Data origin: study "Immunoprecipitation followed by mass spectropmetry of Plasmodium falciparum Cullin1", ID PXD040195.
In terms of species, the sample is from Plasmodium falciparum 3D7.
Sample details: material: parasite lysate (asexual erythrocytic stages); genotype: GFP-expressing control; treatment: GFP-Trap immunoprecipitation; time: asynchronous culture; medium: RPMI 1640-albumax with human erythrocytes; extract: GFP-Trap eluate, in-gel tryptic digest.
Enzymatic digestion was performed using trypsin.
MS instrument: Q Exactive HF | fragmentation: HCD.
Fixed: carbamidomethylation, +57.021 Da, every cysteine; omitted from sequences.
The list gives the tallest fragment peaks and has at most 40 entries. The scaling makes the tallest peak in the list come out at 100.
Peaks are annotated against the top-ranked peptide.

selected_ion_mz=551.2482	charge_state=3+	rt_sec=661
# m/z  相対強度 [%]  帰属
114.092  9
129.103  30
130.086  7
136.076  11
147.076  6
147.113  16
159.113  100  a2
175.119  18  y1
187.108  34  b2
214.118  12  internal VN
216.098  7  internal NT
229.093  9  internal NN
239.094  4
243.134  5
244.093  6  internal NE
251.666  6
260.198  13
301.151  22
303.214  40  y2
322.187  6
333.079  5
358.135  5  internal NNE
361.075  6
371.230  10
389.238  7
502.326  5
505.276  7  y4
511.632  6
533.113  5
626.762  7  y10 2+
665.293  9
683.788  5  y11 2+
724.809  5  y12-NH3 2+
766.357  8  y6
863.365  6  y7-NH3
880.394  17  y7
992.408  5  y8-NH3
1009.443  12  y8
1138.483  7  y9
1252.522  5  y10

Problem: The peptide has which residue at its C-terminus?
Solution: Arginine, R.

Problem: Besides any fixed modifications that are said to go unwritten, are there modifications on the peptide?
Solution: Modifications to report: none.

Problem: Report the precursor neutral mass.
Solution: 1650.723 Da = 3 × (m/z − 1.00728).

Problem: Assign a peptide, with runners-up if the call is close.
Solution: SVVNNEENTCSDKR - 0.99

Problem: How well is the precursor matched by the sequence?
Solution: The m/z calculates to 551.2495, so the error is -2.4 ppm.

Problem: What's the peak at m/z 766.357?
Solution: The peak at m/z 766.357 comes from y6, that is, the last 6 residues (TCSDKR), charge 1+.